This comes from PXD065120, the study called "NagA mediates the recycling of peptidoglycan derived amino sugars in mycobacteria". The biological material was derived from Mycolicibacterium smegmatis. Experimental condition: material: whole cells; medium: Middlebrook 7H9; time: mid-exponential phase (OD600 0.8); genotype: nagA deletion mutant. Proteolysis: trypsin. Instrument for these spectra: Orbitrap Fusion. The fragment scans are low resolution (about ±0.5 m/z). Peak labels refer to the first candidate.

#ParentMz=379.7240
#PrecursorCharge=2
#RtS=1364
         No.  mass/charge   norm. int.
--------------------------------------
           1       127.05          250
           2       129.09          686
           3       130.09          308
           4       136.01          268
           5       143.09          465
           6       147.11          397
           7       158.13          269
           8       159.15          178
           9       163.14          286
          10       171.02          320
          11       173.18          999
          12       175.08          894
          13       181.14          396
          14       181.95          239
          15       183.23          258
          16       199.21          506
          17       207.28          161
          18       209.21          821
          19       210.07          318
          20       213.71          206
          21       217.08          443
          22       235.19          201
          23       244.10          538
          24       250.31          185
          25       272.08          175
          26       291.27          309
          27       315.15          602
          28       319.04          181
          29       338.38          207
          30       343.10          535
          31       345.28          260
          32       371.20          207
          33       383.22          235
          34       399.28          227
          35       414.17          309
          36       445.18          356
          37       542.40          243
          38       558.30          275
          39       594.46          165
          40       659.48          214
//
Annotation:
mz,ion
147.11,y1
345.28,y3
659.48,y7
171.02,b2
414.17,b5
129.09,y1-H2O
594.46,b7-H2O
143.09,a2
Match: VAAGDVVK - 70% / TVLGPSGK - 15%
Precursor neutral mass: 757.433 Da